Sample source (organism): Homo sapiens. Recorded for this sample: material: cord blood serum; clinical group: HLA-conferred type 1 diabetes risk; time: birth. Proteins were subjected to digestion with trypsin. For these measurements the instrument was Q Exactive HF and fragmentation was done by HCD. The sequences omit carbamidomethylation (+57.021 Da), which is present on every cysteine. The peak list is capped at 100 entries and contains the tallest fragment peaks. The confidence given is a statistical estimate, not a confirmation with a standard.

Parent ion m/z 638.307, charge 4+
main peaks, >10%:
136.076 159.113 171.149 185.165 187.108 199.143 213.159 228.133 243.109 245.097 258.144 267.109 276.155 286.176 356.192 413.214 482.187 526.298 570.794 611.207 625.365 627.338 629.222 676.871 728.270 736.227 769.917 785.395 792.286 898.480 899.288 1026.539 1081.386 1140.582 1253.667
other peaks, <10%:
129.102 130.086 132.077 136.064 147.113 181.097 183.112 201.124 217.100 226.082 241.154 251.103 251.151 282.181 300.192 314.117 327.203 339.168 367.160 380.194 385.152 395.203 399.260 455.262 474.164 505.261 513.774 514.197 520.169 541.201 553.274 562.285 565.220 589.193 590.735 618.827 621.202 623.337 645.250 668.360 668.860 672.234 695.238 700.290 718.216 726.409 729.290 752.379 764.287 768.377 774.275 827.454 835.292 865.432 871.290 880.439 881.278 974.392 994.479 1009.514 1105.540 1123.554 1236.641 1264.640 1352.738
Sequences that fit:
#1 M[Oxidation]P[Oxidation]CAEDYLSVVLNQLCVLHEK (prob. 0.55)
Precursor neutral mass: 2549.199 Da
Peak assignments: imm. Y (136.076); y6 (785.395); b6 (736.227); int(SV) (187.108); int(SV-CO) (159.113); y9 (1140.582); y7 (898.480); y3 (413.214); int(SVV) (286.176); b7 (899.288); y11^2 (676.871); y4 (526.298); y10^2 (627.338); y10 (1253.667); int(VL-CO) (185.165); y8 (1026.539); y5 (625.365); int(NQ) (243.109); y9^2 (570.794); int(VL) (213.159); y2 (276.155); y13^2 (769.917); int(LNQ) (356.192); int(VV-CO) (171.149); int(VV) (199.143); int(HE) (267.109); y2-H2O (258.144); int(LN) (228.133); b9-H2O (1081.386); y8-NH3 (1009.514); y12^2 (726.409); int(LS-H2O) (183.112); a7 (871.290); y11 (1352.738); int(VLN) (327.203); y9-NH3 (1123.554); int(LSV-H2O) (282.181); int(LSVV) (399.260); y10-NH3^2 (618.827); y1 (147.113); b5 (621.202); b6-H2O (718.216); b7-H2O (881.278); y9-NH3^2 (562.285); int(VLNQ) (455.262); y1-H2O (129.102); int(LS) (201.124); y11-NH3^2 M+1 (668.860); y10-NH3 (1236.641); b7-CH4SO (835.292); y8-NH3^2 (505.261); int(LHE) (380.194); int(LH) (251.151); y11-NH3^2 (668.360); y3-H2O (395.203); int(P[Oxidation]CAE) (474.164); int(P[Oxidation]CAED) (589.193); y1-NH3 (130.086); y6-NH3 (768.377); b6-CH4SO (672.234); y8^2 (513.774); int(LSV) (300.192)